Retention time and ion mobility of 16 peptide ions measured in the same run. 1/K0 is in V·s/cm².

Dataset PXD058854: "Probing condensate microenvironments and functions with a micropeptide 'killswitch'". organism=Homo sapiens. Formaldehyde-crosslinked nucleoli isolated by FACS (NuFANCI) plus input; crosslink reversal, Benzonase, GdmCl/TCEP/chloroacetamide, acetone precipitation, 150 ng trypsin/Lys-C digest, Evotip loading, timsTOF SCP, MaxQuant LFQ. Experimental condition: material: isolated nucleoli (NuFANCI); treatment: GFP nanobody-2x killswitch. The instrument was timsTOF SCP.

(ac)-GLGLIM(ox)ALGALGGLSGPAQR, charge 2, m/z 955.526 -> 1/K0 1.210, RT 65.3 min
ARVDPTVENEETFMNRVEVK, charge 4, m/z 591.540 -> 1/K0 0.848, RT 34.0 min
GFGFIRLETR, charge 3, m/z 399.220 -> 1/K0 0.725, RT 38.5 min
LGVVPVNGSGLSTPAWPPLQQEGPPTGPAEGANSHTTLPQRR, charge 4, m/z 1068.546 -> 1/K0 0.971, RT 46.3 min
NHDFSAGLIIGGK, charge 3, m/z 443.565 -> 1/K0 0.743, RT 33.8 min
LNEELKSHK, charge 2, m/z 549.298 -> 1/K0 0.852, RT 27.3 min
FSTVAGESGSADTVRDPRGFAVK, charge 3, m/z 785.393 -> 1/K0 1.015, RT 28.3 min
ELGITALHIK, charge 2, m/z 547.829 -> 1/K0 0.910, RT 35.8 min
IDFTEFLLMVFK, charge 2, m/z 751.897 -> 1/K0 1.072, RT 64.9 min
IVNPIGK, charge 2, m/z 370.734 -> 1/K0 0.716, RT 21.1 min
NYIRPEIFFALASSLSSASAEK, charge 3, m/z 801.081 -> 1/K0 1.060, RT 60.2 min
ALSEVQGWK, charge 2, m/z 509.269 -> 1/K0 0.803, RT 25.8 min
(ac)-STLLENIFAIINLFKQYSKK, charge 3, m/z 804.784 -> 1/K0 1.034, RT 65.2 min
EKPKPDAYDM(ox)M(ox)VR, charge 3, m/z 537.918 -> 1/K0 0.818, RT 12.8 min
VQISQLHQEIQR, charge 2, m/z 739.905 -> 1/K0 1.056, RT 24.4 min
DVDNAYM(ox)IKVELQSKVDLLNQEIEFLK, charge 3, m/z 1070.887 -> 1/K0 1.154, RT 59.3 min